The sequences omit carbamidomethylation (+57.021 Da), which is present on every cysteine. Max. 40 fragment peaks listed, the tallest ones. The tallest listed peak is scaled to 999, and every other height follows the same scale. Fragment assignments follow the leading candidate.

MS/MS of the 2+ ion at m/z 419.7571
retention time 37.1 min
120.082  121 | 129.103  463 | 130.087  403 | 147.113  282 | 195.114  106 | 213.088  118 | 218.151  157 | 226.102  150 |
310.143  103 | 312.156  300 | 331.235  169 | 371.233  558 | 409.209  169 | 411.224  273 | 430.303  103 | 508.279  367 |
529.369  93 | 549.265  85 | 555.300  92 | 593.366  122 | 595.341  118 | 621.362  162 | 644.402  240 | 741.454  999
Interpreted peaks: 741.454 y7+, 371.233 y7++, 129.103 y1-H2O+, 130.087 y1-NH3+, 508.279 b5+, 312.156 internal-PDV, 147.113 y1+, 411.224 internal-PDVV, 644.402 y6+, 409.209 b4+, 331.235 y3+, 621.362 b6+, 218.151 y2+, 593.366 a6+, 213.088 internal-PD, 195.114 b2+, 310.143 b3+, 430.303 y4+, 529.369 y5+
Match: PPDVVLAK
Certainty: near certain
Modified residues: none
Molecular formula: C39H67N9O11
Monoisotopic mass: 837.4960 Da
Share of listed intensity explained: 90%
Cleavages seen: 7 of 7
Taxon: Pogona vitticeps
Neutral mass: 837.500 Da
Termini: one end was not made by the enzyme

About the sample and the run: The study's record names Anolis carolinensis and Pogona vitticeps. Conditions of this sample: material: back skin. The protease used was trypsin. The mass spectrometer used was Orbitrap Exploris 480, with HCD as the fragmentation method.